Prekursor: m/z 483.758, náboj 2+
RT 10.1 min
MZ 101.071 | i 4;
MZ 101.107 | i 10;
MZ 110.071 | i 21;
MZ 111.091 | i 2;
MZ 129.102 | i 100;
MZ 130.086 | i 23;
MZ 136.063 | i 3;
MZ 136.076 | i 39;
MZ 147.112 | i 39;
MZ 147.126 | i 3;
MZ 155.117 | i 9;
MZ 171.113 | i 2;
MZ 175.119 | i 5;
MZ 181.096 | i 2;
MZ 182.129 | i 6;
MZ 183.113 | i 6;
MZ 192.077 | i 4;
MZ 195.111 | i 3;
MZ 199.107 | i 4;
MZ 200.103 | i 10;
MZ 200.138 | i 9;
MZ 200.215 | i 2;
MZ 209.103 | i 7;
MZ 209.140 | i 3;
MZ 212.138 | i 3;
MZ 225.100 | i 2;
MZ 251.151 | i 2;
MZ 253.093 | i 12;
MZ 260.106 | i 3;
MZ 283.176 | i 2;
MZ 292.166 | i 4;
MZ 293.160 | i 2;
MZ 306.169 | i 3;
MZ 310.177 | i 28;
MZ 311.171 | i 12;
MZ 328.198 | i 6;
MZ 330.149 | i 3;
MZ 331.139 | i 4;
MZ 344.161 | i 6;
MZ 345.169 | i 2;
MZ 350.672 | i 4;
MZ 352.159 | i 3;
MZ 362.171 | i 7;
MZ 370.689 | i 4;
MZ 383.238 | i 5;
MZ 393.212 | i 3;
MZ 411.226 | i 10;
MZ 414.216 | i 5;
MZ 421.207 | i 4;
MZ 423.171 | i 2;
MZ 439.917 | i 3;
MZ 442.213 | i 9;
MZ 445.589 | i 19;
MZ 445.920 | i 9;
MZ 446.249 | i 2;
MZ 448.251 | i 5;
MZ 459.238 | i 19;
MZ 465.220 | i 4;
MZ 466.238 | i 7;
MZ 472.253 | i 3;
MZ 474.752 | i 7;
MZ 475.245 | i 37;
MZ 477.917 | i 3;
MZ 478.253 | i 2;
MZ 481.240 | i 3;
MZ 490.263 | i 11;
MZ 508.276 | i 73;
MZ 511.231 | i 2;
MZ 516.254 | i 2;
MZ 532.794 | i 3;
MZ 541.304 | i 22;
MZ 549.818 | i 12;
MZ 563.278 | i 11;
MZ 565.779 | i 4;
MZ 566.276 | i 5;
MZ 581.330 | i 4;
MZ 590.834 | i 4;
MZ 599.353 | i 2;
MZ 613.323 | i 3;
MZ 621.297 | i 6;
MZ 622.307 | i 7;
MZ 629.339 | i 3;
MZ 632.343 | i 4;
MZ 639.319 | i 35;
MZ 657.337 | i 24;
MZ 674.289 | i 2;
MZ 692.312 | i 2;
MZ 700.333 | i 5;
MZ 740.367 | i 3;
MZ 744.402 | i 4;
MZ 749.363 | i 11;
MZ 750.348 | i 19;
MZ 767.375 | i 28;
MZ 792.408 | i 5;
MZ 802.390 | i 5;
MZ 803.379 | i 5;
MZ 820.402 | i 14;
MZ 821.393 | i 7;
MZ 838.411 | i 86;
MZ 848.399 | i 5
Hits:
  KAQMPTYK: 99%
Mods: none; Molecular formula: C43H71N11O12S; Measured neutral mass: 965.501 Da; Order taken from the database: none
What each peak is:
* 101.07 = imm. Q
* 101.11 = a1
* 129.10 = y1-H2O
* 130.09 = y1-NH3
* 136.08 = imm. Y
* 147.11 = y1
* 171.11 = internal PT-CO
* 181.10 = internal PT-H2O
* 182.13 = b2-H2O
* 183.11 = b2-NH3
* 199.11 = internal PT
* 200.10 = internal AQ
* 200.14 = b2
* 260.11 = internal QM
* 292.17 = y2-H2O
* 310.18 = y2
* 311.17 = b3-NH3
* 328.20 = b3
* 330.15 = internal MPT
* 344.16 = internal PTY-H2O
* 362.17 = internal PTY
* 393.21 = y3-H2O
* 411.23 = y3
* 442.21 = b4-NH3
* 459.24 = b4
* 474.75 = prec-H2O^2
* 475.25 = prec-NH3^2
* 490.26 = y4-H2O
* 508.28 = y4
* 629.34 = a6
* 639.32 = y5
* 657.34 = b6
* 749.36 = y6-H2O
* 750.35 = y6-NH3
* 767.38 = y6
* 792.41 = a7
* 802.39 = b7-H2O
* 803.38 = b7-NH3
* 820.40 = b7
* 838.41 = y7

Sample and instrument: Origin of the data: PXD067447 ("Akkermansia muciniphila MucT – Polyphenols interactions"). Origin (species): Akkermansia muciniphila ATCC BAA-835. Sample conditions: strain: MucT (ATCC BAA-835); material: cells; medium: basal medium; treatment: vehicle control; time: 21 h. Protein digestion was performed with trypsin. Fragmentation by HCD; spectra measured on Orbitrap Exploris 480.